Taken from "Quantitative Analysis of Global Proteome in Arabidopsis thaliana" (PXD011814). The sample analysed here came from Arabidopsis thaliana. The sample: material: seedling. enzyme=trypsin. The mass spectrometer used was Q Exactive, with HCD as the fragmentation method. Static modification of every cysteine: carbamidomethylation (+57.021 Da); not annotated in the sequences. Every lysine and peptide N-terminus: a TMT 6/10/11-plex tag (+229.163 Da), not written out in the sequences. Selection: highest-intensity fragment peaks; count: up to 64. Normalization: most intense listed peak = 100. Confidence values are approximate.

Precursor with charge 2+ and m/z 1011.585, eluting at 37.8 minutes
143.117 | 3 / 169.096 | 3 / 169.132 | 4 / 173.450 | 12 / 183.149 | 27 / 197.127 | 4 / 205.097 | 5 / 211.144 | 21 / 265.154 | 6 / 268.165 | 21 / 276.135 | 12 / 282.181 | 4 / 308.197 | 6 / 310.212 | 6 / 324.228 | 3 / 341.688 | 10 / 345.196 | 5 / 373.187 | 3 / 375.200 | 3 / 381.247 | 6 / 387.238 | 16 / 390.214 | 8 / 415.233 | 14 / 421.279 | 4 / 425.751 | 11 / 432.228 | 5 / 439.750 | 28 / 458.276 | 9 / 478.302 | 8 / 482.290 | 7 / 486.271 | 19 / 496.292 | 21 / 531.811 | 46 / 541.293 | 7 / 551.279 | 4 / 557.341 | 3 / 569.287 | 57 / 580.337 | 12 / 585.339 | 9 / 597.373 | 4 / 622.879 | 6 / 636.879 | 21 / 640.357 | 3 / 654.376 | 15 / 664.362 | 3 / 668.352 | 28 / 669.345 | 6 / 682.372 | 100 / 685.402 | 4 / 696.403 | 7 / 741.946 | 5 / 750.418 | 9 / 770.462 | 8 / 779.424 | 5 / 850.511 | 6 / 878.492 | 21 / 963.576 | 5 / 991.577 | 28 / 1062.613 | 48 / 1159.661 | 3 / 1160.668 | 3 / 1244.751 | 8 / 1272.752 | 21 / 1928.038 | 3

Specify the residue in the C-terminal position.
The residue is phenylalanine (F).

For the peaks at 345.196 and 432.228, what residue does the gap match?
Gap: 87.032 | Match: serine (S) | Residue mass: 87.032

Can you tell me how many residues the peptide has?
Residues: 17.

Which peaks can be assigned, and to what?
265.154 [y2 +VF]; 750.418 [y7]; 345.196 [b1 +D]; 432.228 [b2 +S]; 569.287 [b3 +H]; 682.372 [b4 +I]; 779.424 [b5 +P]; 878.492 [b6 +V]; 991.577 [b7 +L]; 1062.613 [b8 +A]; 531.811 [b8 2+]; 1159.661 [b9 +P]; 580.337 [b9 2+]; 1272.752 [b10 +L]; 636.879 [b10 2+]; 685.402 [b11 2+ +P]; 741.946 [b12 2+ +I]; 770.462 [b13 2+ +G]; 551.279 [b3-H2O]; 664.362 [b4-H2O]; 541.293 [a3]; 654.376 [a4]; 963.576 [a7]; 1244.751 [a10]; 169.096 [internal AP]; 169.132 [internal PV-CO]; 183.149 [internal IP-CO]; 197.127 [internal PV]; 205.097 [internal GF]; 211.144 [internal IP]; 268.165 [internal PIG]; 276.135 [internal GFA]; 282.181 [internal LAP]; 308.197 [internal PLP]; 310.212 [internal IPV]; 324.228 [internal LPI]; 375.200 [internal GFAV]; 381.247 [internal PVLA]; 415.233 [internal PIGF]; 421.279 [internal PLPI]; 478.302 [internal PVLAP]; 486.271 [internal PIGFA]; 585.339 [internal PIGFAV]; 1160.668 [b9 iso1]

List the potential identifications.
DSHIPVLAPLPIGFAVF
Assignment confidence: 99%

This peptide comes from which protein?
Aquaporin PIP2-7 (PIP2-7, P93004), residues 190 to 206.

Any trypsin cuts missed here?
It has none.

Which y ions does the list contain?
y2 and y7.